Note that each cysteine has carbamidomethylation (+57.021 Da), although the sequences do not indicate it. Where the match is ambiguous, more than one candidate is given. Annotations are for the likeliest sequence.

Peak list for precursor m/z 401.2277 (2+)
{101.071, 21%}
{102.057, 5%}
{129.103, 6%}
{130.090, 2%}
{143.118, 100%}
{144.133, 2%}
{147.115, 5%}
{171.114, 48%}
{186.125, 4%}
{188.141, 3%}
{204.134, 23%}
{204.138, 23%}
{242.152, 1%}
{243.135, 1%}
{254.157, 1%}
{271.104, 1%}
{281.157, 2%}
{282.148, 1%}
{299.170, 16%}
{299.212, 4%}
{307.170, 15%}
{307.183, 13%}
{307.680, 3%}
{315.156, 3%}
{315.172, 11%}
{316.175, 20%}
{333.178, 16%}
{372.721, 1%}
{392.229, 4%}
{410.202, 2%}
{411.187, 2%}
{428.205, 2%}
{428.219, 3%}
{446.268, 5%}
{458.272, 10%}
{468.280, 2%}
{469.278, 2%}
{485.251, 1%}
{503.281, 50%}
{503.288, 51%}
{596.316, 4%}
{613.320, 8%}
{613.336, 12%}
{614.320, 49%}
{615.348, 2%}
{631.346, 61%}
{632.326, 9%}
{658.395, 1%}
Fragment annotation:
- 101.071: imm. Q
- 102.057: imm. E
- 129.103: y1-H2O
- 130.090: y1-NH3
- 143.118: a2
- 147.115: y1
- 171.114: b2
- 186.125: y2-H2O
- 204.134: y2
- 242.152: internal-LQ
- 243.135: y5-H2O²⁺
- 281.157: b3-H2O
- 282.148: b3-NH3
- 299.170: b3
- 307.170: y6-H2O²⁺
- 315.172: y3-H2O
- 316.175: y6²⁺
- 333.178: y3
- 372.721: y7²⁺
- 392.229: prec-H2O²⁺
- 428.219: internal-QGLE
- 446.268: y4
- 469.278: b5
- 503.281: y5
- 613.336: y6-H2O
- 614.320: y6-NH3
- 631.346: y6
Best hit: GLQGLEGK
Chance of being right: 99%
Other possibilities: none in contention
Mods: none
Molecular formula: C34H60N10O12
Calculated mass: 800.4392 Da
Precursor mass error: +2.0 ppm
Intensity explained: 77%
Order not shown by the fragments: none

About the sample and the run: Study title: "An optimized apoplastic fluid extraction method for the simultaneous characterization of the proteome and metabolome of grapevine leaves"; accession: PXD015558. The sample under study is from Vitis vinifera. The protease used was trypsin. Measurements were performed with TripleTOF 6600 as the instrument.